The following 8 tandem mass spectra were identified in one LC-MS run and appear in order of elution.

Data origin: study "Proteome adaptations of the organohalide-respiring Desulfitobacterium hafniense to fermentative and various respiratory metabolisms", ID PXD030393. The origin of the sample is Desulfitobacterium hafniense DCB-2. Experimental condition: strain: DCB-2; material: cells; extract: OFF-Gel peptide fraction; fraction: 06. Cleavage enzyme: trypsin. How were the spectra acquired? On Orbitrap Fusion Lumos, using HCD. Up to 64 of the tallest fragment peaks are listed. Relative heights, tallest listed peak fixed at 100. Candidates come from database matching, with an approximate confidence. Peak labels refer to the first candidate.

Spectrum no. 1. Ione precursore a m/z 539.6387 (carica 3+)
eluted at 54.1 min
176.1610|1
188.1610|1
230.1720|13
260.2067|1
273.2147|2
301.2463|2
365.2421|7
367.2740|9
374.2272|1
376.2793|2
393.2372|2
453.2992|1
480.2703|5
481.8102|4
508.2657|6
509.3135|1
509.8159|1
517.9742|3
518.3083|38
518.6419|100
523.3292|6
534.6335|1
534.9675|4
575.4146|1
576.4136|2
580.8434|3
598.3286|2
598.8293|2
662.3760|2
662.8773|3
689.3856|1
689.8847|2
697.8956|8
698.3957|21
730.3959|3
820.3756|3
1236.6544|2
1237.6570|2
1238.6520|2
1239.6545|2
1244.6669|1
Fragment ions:
  376.2793 y1 +K[+229.1629]
  367.2740 y2²⁺ +K[+229.1629]
  453.2992 y4²⁺ +GD
  481.8102 y5²⁺ +G
  393.2372 b1 +[+229.1629]-Y
  508.2657 b2 +D
  820.3756 b6-CH4SO
  365.2421 a1
  480.2703 a2
  518.3083 prec-CH4SO³⁺
  230.1720 intact tag
Peptide: [+229.1629]-YDM[+15.9949]GGDK[+229.1629]K[+229.1629] (probable)
Bonds covered: 6 of 7
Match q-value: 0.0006

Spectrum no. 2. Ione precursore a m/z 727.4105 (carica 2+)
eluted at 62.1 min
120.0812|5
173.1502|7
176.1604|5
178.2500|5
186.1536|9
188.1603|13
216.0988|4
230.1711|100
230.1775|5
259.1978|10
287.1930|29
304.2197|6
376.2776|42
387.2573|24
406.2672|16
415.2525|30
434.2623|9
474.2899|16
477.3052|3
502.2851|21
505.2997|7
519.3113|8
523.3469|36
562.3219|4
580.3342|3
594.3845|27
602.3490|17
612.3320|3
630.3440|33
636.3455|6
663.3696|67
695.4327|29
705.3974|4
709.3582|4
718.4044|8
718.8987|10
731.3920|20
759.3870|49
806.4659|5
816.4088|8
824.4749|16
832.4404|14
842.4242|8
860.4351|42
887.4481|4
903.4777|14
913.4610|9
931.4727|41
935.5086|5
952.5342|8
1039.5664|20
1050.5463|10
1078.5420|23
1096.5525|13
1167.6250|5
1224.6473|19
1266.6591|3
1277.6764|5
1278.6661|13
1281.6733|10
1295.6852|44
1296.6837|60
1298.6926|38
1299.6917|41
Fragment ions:
  376.2776 y1 +K[+229.1629]
  523.3469 y2 +F
  594.3845 y3 +A
  695.4327 y4 +T
  824.4749 y5 +E
  952.5342 y6 +Q
  1039.5664 y7 +S
  1167.6250 y8 +Q
  287.1930 b1 +[+229.1629]-G
  415.2525 b2 +Q
  502.2851 b3 +S
  630.3440 b4 +Q
  759.3870 b5 +E
  860.4351 b6 +T
  931.4727 b7 +A
  1078.5420 b8 +F
  806.4659 y5-H2O
  935.5086 y6-NH3
  612.3320 b4-H2O
  842.4242 b6-H2O
  913.4610 b7-H2O
  259.1978 a1
  387.2573 a2
  474.2899 a3
  602.3490 a4
  731.3920 a5
  832.4404 a6
  903.4777 a7
  1050.5463 a8
  718.4044 prec-H2O²⁺
  718.8987 prec-NH3²⁺
  216.0988 int. QS
  120.0812 immonium F
  230.1711 intact tag
Peptide: [+229.1629]-GQSQETAFK[+229.1629] (secure)
Bonds covered: 8 of 8
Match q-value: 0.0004

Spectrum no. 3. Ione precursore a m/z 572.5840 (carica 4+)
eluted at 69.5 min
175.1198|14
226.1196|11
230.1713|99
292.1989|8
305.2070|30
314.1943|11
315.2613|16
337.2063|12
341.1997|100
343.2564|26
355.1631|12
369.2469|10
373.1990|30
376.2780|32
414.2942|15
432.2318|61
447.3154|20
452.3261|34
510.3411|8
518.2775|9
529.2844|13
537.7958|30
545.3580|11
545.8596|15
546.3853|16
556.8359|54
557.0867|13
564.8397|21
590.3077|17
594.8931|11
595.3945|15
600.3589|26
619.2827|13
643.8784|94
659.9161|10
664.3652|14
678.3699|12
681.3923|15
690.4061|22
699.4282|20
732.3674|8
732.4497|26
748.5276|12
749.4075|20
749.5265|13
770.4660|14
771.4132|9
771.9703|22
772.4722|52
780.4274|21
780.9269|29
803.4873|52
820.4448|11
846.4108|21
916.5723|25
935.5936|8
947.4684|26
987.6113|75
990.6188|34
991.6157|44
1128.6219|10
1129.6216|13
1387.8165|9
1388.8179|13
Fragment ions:
  376.2780 y1 +K[+229.1629]
  452.3261 y4²⁺ +GLK[+229.1629]
  545.3580 y6²⁺ +AD
  594.8931 y7²⁺ +V
  771.9703 y10²⁺ +PQE
  373.1990 b4²⁺
  681.3923 b4-CH4SO
  230.1713 intact tag
  595.3945 y7²⁺ isotope
Peptide: [+229.1629]-RPM[+15.9949]DPQEVADGLK[+229.1629]K[+229.1629] (probable)
Bonds covered: 5 of 13
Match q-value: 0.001

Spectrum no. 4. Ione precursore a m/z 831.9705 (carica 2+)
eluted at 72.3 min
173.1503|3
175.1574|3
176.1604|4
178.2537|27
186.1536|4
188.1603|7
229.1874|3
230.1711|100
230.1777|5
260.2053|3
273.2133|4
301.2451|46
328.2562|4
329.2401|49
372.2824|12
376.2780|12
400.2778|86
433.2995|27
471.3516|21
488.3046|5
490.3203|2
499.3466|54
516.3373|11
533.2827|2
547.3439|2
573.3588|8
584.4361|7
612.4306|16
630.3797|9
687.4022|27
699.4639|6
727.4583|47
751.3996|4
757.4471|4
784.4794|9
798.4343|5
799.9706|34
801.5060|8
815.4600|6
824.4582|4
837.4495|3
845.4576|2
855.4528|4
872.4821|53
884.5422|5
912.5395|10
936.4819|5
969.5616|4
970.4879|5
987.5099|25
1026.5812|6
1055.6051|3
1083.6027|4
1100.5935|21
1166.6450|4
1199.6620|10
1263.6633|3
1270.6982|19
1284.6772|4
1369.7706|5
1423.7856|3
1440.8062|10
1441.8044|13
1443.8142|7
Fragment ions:
  376.2780 y1 +K[+229.1629]
  433.2995 y2 +G
  751.3996 y6
  936.4819 y8 +GQ
  1263.6633 y11 +VID
  329.2401 b1 +[+229.1629]-V
  400.2778 b2 +A
  499.3466 b3 +V
  612.4306 b4 +I
  727.4583 b5 +D
  784.4794 b6 +G
  912.5395 b7 +Q
  969.5616 b8 +G
  1026.5812 b9 +G
  1083.6027 b10 +G
  516.3373 y3-CH4SO
  573.3588 y4-CH4SO
  630.3797 y5-CH4SO
  687.4022 y6-CH4SO
  815.4600 y7-CH4SO
  872.4821 y8-CH4SO
  987.5099 y9-CH4SO
  1100.5935 y10-CH4SO
  1199.6620 y11-CH4SO
  1270.6982 y12-CH4SO
  1166.6450 b11-CH4SO
  301.2451 a1
  372.2824 a2
  471.3516 a3
  584.4361 a4
  699.4639 a5
  884.5422 a7
  1055.6051 a10
  799.9706 prec-CH4SO²⁺
  230.1711 intact tag
Peptide: [+229.1629]-VAVIDGQGGGM[+15.9949]GK[+229.1629] (secure)
Bonds covered: 12 of 12
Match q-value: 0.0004

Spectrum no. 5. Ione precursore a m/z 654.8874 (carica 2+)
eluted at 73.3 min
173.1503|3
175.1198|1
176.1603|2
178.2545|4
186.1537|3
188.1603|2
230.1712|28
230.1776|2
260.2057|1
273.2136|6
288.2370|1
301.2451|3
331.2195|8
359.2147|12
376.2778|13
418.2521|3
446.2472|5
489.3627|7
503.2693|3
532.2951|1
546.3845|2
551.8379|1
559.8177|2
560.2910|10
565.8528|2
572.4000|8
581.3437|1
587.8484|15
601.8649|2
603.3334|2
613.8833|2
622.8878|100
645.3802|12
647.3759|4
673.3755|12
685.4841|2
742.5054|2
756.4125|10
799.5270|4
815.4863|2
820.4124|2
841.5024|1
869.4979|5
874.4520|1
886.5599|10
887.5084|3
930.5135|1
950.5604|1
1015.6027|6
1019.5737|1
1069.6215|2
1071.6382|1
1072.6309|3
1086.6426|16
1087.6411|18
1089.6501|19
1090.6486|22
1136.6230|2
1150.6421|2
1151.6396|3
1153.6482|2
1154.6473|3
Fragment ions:
  376.2778 y1 +K[+229.1629]
  489.3627 y2 +L
  950.5604 y7
  359.2147 b1 +[+229.1629]-E
  446.2472 b2 +S
  503.2693 b3 +G
  560.2910 b4 +G
  673.3755 b5 +L
  820.4124 b6 +M[+15.9949]
  572.4000 y3-CH4SO
  685.4841 y4-CH4SO
  742.5054 y5-CH4SO
  799.5270 y6-CH4SO
  886.5599 y7-CH4SO
  756.4125 b6-CH4SO
  869.4979 b7-CH4SO
  331.2195 a1
  418.2521 a2
  532.2951 a4
  645.3802 a5
  622.8878 prec-CH4SO²⁺
  230.1712 intact tag
Peptide: [+229.1629]-ESGGLM[+15.9949]LK[+229.1629] (secure)
Bonds covered: 7 of 7
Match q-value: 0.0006

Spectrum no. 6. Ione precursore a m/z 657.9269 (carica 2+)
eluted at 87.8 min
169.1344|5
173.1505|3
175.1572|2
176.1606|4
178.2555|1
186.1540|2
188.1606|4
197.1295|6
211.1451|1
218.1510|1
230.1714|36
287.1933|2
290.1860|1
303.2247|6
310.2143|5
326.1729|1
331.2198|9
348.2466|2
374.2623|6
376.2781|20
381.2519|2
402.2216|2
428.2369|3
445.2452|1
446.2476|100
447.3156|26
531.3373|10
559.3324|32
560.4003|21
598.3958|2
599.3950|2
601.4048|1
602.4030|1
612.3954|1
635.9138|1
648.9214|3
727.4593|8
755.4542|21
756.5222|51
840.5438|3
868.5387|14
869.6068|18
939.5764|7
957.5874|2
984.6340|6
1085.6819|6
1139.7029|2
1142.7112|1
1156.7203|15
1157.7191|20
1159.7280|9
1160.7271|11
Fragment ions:
  376.2781 y1 +K[+229.1629]
  447.3156 y2 +A
  560.4003 y3 +I
  756.5222 y5 +PV
  869.6068 y6 +L
  984.6340 y7 +D
  331.2198 b1 +[+229.1629]-T
  446.2476 b2 +D
  559.3324 b3 +L
  755.4542 b5 +PV
  868.5387 b6 +I
  939.5764 b7 +A
  428.2369 b2-H2O
  303.2247 a1
  531.3373 a3
  727.4593 a5
  840.5438 a6
  648.9214 prec-H2O²⁺
  169.1344 int. PV-CO
  197.1295 int. PV
  211.1451 int. LP
  310.2143 int. LPV
  326.1729 int. DLP
  381.2519 int. PVIA
  230.1714 intact tag
Peptide: [+229.1629]-TDLPVIAK[+229.1629] (secure)
Bonds covered: 6 of 7
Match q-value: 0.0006

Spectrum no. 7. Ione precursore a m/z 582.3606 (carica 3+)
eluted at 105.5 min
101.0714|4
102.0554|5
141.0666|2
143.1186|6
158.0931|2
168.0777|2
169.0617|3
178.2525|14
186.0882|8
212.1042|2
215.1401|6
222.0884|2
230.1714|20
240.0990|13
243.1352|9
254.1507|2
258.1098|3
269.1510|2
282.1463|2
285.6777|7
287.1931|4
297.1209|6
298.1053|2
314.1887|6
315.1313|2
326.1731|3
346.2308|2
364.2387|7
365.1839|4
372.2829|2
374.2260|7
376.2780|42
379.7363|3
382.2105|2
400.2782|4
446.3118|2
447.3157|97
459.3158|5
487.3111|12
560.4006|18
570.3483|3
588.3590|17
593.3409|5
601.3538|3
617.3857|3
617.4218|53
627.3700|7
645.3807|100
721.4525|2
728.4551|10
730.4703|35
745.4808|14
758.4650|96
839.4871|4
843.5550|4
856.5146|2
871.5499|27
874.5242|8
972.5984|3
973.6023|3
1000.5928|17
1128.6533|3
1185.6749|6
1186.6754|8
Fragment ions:
  376.2780 y1 +K[+229.1629]
  447.3157 y2 +A
  560.4006 y3 +I
  617.4218 y4 +G
  745.4808 y5 +Q
  874.5242 y6 +E
  287.1931 b1 +[+229.1629]-G
  374.2260 b2 +S
  487.3111 b3 +L
  588.3590 b4 +T
  645.3807 b5 +G
  758.4650 b6 +L
  871.5499 b7 +L
  1000.5928 b8 +E
  1128.6533 b9 +Q
  1185.6749 b10 +G
  728.4551 y5-NH3
  856.5146 y6-H2O
  570.3483 b4-H2O
  627.3700 b5-H2O
  346.2308 a2
  459.3158 a3
  617.3857 a5
  730.4703 a6
  843.5550 a7
  972.5984 a8
  158.0931 int. QG-CO
  186.0882 int. QG
  215.1401 int. LT
  240.0990 int. EQ-H2O
  243.1352 int. LE
  258.1098 int. EQ
  297.1209 int. EQG-H2O
  315.1313 int. EQG
  101.0714 immonium Q
  102.0554 immonium E
  230.1714 intact tag
  973.6023 a8 isotope
  1186.6754 b10 isotope
Peptide: [+229.1629]-GSLTGLLEQGIAK[+229.1629] (secure)
Bonds covered: 12 of 12
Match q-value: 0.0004

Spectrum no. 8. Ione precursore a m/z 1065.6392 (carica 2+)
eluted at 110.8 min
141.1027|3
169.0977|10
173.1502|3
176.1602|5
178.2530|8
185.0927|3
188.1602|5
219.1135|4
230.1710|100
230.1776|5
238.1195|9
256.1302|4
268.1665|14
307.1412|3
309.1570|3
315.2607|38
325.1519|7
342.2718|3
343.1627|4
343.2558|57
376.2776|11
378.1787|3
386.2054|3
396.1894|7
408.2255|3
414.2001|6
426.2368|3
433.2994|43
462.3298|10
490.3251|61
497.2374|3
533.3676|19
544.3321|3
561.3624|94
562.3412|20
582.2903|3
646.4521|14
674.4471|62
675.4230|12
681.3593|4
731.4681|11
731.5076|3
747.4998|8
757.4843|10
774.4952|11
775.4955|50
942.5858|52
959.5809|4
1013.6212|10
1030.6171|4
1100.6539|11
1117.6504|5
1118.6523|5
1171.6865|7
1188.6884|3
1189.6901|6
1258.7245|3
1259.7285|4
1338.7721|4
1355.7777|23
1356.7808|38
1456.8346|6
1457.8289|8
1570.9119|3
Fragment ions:
  376.2776 y1 +K[+229.1629]
  433.2994 y2 +G
  562.3412 y3 +E
  675.4230 y4 +I
  774.4952 y5 +V
  942.5858 y7 +PA
  1013.6212 y8 +A
  1100.6539 y9 +S
  1171.6865 y10 +A
  1258.7245 y11 +S
  1355.7777 y12 +P
  1456.8346 y13 +T
  343.2558 b1 +[+229.1629]-I
  490.3251 b2 +F
  561.3624 b3 +A
  674.4471 b4 +L
  775.4955 b5 +T
  959.5809 b7 +PS
  1030.6171 b8 +A
  1117.6504 b9 +S
  1188.6884 b10 +A
  1356.7808 b12 +PA
  544.3321 y3-H2O
  757.4843 b5-H2O
  1338.7721 b12-H2O
  315.2607 a1
  462.3298 a2
  533.3676 a3
  646.4521 a4
  747.4998 a5
  141.1027 int. AP-CO
  169.0977 int. AP
  185.0927 int. PS
  219.1135 int. FA
  238.1195 int. PSA-H2O
  256.1302 int. PSA
  268.1665 int. PAV
  343.1627 int. PSAS
  414.2001 int. PSASA
  230.1710 intact tag
  1118.6523 b9 isotope
  1457.8289 y13 isotope
Peptide: [+229.1629]-IFALTPSASAPAVIEGK[+229.1629] (secure)
Bonds covered: 15 of 16
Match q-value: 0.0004